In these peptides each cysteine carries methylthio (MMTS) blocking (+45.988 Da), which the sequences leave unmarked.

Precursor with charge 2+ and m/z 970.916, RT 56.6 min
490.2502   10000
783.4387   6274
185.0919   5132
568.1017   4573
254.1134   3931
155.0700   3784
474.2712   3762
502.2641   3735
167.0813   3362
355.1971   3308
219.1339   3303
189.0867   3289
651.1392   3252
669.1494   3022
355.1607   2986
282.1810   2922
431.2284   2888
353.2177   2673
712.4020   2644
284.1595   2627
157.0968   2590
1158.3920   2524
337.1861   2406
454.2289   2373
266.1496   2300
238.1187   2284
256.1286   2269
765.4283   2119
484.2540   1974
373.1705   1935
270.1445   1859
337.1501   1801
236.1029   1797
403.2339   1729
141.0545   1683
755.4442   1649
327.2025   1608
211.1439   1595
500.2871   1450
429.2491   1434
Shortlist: {"APSVFPLAPCCGDTPSSTV": "strong, 90%"}
Mods: only the fixed ones; Monoisotopic mass: 1939.8188 Da; Explained intensity: 61%; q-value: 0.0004; Termini: one end was not made by the enzyme
What each peak is:
y2 219.13
b3-H2O 238.12
b3 256.13
internal PSV-H2O 266.15
internal PLA 282.18
internal PSV 284.16
a4 327.20
b4-H2O 337.19
b4 355.20
internal TPSS 373.17
internal FPLA 429.25
internal PSVF 431.23
a5 474.27
b5-H2O 484.25
y5 490.25
b5 502.26
internal PCCGD 568.10
internal PCCGDT 669.15
b7 712.40
a8 755.44
b8-H2O 765.43
b8 783.44
y11 1158.39

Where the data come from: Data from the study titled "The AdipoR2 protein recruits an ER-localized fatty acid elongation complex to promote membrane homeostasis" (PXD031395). Organisms in this study: Caenorhabditis elegans and Homo sapiens. Conditions of this sample: strain: HEK293; material: cells; extract: anti-HA immunoprecipitate; method: Q Exactive HF, HCD. Digest: trypsin. For these spectra the fragmentation method was HCD.